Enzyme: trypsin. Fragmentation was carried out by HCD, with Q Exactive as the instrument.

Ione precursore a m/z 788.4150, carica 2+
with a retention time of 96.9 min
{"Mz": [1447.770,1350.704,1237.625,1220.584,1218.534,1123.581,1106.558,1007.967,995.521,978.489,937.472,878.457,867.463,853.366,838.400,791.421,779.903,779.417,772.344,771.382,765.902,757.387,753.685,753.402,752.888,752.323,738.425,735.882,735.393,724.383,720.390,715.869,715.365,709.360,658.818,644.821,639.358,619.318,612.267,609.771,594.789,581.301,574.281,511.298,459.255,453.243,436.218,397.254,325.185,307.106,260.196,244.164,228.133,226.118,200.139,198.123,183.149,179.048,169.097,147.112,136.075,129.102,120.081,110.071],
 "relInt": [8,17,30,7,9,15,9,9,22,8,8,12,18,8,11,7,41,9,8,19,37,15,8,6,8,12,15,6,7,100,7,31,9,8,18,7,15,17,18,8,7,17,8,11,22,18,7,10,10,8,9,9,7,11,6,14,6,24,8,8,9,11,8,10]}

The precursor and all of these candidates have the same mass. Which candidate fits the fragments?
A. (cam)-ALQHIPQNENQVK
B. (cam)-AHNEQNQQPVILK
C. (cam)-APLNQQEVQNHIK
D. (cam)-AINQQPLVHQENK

Pick C, (cam)-APLNQQEVQNHIK. Ion matches (b and y): 4 for A, 6 for B, 22 for C and 6 for D.

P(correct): 0.90
Identified fragments: 110.07 = imm(H); 129.10 = y1-H2O; 147.11 = y1; 198.12 = a2; 200.14 = internal-LN-CO; 226.12 = b2; 228.13 = internal-LN; 260.20 = y2; 325.19 = internal-PLN; 397.25 = y3; 436.22 = b4-NH3; 453.24 = b4; 511.30 = y4; 581.30 = b5; 619.32 = y10^2; 639.36 = y5; 658.82 = b11^2; 709.36 = b6; 715.37 = b12^2; 715.87 = y12-NH3^2; 724.38 = y12^2; 738.43 = y6; 779.90 = precursor-NH3^2; 838.40 = b7; 867.46 = y7; 937.47 = b8; 978.49 = y8-NH3; 995.52 = y8; 1106.56 = y9-NH3; 1123.58 = y9; 1237.63 = y10; 1350.70 = y11; 1447.77 = y12